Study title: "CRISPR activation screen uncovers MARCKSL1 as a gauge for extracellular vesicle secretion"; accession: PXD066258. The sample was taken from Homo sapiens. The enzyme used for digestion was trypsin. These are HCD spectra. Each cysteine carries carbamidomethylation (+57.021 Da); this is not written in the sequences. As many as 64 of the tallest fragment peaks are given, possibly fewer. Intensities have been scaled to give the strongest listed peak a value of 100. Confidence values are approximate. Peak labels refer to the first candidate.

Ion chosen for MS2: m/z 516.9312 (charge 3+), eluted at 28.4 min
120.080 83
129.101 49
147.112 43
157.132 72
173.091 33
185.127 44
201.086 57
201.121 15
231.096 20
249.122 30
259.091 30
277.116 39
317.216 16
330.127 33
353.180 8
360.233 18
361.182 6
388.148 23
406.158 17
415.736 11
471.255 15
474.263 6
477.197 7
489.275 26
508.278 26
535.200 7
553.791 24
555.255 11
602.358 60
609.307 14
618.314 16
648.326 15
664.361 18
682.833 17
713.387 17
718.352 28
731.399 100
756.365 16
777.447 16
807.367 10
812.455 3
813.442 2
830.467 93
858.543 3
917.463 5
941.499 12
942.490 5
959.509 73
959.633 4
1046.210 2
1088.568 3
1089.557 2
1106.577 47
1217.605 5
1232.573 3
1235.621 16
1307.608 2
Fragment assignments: 147.11 = y1 +K, 360.23 = y3 +RG, 489.28 = y4 +E, 602.36 = y5 +L, 731.40 = y6 +E, 830.47 = y7 +V, 415.74 = y7^2+, 959.51 = y8 +E, 1106.58 = y9 +F, 553.79 = y9^2+, 1235.62 = y10 +E, 618.31 = y10^2+, 682.83 = y11^2+ +E, 718.35 = y12^2+ +A, 185.13 = b2 +IA, 129.10 = y1-H2O, 713.39 = y6-H2O, 812.46 = y7-H2O, 813.44 = y7-NH3, 941.50 = y8-H2O, 942.49 = y8-NH3, 471.26 = y8-H2O^2+, 1088.57 = y9-H2O, 1089.56 = y9-NH3, 1217.61 = y10-H2O, 609.31 = y10-H2O^2+, 157.13 = a2, 173.09 = int(AE-CO), 201.09 = int(AE), 231.10 = int(EE-CO), 249.12 = int(EF-CO), 259.09 = int(EE), 277.12 = int(EF), 330.13 = int(AEE), 388.15 = int(EEF-H2O), 406.16 = int(EEF), 477.20 = int(AEEF), 535.20 = int(EEFE), 120.08 = immonium F
Proposed sequence: IAEEFEVELERGK
Estimated probability: 99%
Mods: none; Precursor error: -7.3 ppm; Intensity explained: 87%; Bond coverage: 11 of 12; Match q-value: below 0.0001; Protein: Pyruvate carboxylase, mitochondrial (PC, P11498); Position in protein: 1044-1056; Taxon: Homo sapiens; Neutral mass: 1547.772 Da; Residues whose order the peaks leave open: R11-G12